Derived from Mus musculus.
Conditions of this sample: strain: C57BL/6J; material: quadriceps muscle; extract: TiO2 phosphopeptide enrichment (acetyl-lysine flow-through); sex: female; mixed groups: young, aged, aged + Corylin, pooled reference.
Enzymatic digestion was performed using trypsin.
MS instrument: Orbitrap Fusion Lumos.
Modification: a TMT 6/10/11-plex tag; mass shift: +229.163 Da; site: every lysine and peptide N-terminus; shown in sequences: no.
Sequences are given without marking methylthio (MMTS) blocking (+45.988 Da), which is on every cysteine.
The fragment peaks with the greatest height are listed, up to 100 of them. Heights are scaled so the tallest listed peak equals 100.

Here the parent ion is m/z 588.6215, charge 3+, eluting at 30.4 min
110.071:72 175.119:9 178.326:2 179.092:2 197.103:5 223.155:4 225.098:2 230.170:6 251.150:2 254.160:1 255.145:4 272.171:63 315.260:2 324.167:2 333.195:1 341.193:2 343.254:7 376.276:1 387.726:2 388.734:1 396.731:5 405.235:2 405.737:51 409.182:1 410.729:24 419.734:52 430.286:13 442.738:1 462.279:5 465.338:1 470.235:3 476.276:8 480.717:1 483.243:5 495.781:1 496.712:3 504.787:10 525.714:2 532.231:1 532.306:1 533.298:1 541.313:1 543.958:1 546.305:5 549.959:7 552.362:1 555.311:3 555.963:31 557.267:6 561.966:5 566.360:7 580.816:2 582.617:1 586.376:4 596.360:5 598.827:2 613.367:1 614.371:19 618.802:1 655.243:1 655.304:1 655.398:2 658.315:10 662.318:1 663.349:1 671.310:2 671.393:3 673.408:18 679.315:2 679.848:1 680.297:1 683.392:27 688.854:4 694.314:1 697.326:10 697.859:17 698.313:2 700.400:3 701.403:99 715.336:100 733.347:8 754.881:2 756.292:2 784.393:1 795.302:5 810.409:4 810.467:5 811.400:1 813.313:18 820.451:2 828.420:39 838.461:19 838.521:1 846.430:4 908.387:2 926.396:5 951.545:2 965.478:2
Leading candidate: LSPSSHIGTSES(ph)PR
Confidence: 99%
Other candidates: none found
Mods: phosphorylation on S12
Monoisotopic mass: 1762.8454 Da
Error: -1.5 ppm
Bonds covered: 12 of 13
Taxon: Mus musculus
Measured neutral mass: 1762.843 Da
Order taken from the database: P3-S4
Peak annotations: imm(H) = 110.071, y1 = 175.119, internal SH-28 = 197.103, internal HI-28 = 223.155, internal SH = 225.098, cleaved tag = 230.170, internal HI = 251.150, y2-18 = 254.160, y2-17 = 255.145, y2 = 272.171, a1 = 315.260, y3-98 = 341.193, b1 = 343.254, internal PSSH = 409.182, b6-18^2 = 410.729, b6^2 = 419.734, b2 = 430.286, y4-98 = 470.235, b7^2 = 476.276, y9-98^2 = 483.243, b8-18^2 = 495.781, b8^2 = 504.787, y9^2 = 532.231, b9-18^2 = 546.305, b9^2 = 555.311, precursor-98^3 = 555.963, y5-98 = 557.267, precursor-18^3 = 582.617, a4 = 586.376, b4-18 = 596.360, b10^2 = 598.827, b4 = 614.371, y12-98^2 = 618.802, y5 = 655.243, y6-98 = 658.315, y13-98^2 = 662.318, b11^2 = 663.349, a5 = 673.408, b5-18 = 683.392, b12-98^2 = 697.859, b5 = 701.403, y7-98 = 715.336, y6 = 756.292, y7-18 = 795.302, a6 = 810.467, y7 = 813.313, b6-18 = 820.451, y8-98 = 828.420, b6 = 838.461, y8-18 = 908.387, y8 = 926.396, b7 = 951.545, y9-98 = 965.478